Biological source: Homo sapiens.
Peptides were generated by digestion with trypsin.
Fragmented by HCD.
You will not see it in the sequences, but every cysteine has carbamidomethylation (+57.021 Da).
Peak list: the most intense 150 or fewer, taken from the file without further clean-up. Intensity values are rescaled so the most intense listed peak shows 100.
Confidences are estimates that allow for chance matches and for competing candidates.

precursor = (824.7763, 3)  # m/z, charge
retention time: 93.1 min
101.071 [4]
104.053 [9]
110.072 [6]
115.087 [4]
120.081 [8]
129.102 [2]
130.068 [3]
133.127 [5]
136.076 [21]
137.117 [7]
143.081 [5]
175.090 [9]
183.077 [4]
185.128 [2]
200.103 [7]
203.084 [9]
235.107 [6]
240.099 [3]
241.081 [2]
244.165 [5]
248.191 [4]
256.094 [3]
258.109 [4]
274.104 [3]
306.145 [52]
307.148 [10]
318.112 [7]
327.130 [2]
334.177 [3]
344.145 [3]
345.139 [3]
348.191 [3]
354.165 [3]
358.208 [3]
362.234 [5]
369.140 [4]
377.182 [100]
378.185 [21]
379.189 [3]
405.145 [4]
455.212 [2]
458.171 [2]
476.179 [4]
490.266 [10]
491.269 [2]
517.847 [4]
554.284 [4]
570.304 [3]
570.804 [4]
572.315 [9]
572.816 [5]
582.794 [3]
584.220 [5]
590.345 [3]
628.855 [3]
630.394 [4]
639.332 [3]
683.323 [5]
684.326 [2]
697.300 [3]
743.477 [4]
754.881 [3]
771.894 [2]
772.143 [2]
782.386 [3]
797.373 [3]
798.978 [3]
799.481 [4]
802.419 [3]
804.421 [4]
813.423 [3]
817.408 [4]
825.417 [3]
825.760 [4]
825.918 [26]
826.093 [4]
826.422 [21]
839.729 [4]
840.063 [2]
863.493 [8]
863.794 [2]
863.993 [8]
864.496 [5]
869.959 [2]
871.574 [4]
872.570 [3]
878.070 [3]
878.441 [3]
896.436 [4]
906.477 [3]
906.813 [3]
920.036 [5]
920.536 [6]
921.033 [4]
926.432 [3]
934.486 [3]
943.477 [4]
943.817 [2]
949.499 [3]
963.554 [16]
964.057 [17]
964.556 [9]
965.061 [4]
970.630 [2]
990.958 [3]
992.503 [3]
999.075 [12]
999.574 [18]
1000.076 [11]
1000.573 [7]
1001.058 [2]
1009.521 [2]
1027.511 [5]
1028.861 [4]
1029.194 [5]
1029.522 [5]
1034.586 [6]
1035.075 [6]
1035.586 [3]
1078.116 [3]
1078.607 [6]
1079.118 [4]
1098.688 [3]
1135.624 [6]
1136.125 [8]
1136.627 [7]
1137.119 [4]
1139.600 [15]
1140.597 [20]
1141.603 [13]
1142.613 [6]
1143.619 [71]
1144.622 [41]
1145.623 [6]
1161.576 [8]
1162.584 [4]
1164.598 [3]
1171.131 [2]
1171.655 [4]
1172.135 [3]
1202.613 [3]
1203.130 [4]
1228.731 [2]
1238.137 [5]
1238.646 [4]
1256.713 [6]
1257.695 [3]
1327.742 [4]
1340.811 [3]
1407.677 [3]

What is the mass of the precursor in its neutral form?
From (m/z − 1.00728) × 3 we get 2471.307 Da.

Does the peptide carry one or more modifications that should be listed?
Nope.

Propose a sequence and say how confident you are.
1) MADSAASLEQQLEQVKLTLLQR: firm, 99%

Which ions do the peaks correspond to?
1140.597 = b21-H2O²⁺ | 999.574 = y17²⁺ 13C | 964.057 = y16²⁺ 13C | 963.554 = y16²⁺ | 999.075 = y17²⁺ | 1000.076 = y17²⁺ 13C2 | 104.053 = immonium M | 175.090 = a2 | 203.084 = b2 | 964.556 = y16²⁺ 13C2 | 863.493 = y14²⁺ | 1136.125 = y20²⁺ 13C | 863.993 = y14²⁺ 13C | 1000.573 = y17²⁺ 13C3 | 1136.627 = y20²⁺ 13C2 | 318.112 = b3 | 1135.624 = y20²⁺ | 920.536 = y15²⁺ 13C | 1034.586 = y18²⁺ | 920.036 = y15²⁺ | 864.496 = y14²⁺ 13C2 | 965.061 = y16²⁺ 13C3 | 799.481 = y13²⁺ 13C | 921.033 = y15²⁺ 13C2 | 743.477 = y6 | 101.071 = immonium Q | 630.394 = y5 | 405.145 = b4 | 1137.119 = y20²⁺ 13C3 | 871.574 = y7 | 476.179 = b5 | 798.978 = y13²⁺ | 1078.116 = y19²⁺ | 872.570 = y7 13C | 1098.688 = y9 | 1340.811 = y11 | 458.171 = b5-H2O | 970.630 = y8 | 1171.131 = y21²⁺

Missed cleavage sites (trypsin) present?
1, located after K16.

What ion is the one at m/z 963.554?
m/z 963.554 is assigned as y16²⁺, that is, the last 16 residues (SLEQQLEQVKLTLLQR), charge 2+.